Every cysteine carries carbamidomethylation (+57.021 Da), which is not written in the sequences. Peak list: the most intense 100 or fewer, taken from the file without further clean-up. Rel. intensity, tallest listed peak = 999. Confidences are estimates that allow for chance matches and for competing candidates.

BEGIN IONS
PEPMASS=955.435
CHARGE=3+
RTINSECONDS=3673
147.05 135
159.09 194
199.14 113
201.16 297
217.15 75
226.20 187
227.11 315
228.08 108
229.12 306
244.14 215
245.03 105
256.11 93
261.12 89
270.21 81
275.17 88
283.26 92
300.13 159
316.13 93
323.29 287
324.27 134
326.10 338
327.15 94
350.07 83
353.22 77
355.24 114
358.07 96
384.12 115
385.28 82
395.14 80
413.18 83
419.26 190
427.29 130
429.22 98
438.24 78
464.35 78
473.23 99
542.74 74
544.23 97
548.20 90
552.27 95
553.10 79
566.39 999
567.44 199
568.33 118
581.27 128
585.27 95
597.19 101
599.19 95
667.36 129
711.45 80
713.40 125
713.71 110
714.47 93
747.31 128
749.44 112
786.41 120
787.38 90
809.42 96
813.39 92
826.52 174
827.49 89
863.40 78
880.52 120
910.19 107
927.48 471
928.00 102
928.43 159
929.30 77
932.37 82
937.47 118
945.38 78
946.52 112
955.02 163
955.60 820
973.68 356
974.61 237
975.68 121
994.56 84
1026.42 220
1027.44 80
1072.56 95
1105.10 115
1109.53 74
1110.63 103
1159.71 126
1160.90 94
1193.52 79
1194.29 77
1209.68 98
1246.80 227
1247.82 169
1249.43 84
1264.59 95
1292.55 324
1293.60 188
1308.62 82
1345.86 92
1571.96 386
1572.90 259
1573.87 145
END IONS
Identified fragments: 147.05 [y1]; 419.26 [y5]; 566.39 [y6]; 667.36 [y7]; 927.48 [y9]; 464.35 [y9^2]; 863.40 [y16^2]; 945.38 [y17^2]; 229.12 [b2]; 300.13 [b3]; 429.22 [b4]; 544.23 [b5]; 813.39 [b8]; 201.16 [a2]; 1026.42 [y18^2 or y10]; 567.44 [y6+i]
Match: VEAEDLGVYYCFQ[-17.0265]GSHVPYTFGGGTK
How sure: medium

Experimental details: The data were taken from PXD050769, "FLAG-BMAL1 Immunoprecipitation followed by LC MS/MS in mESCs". The sample is from Mus musculus. Sample details: strain: embryonic stem cells; material: nuclear extract; genotype: FLAG-BMAL1 expressing; treatment: anti-FLAG immunoprecipitation; extract: anti-FLAG pull-down, on-bead tryptic digest. Digested with trypsin. Which instrument and fragmentation? LTQ Orbitrap and HCD. Fragments were measured at unit resolution, so match them within 0.5 m/z.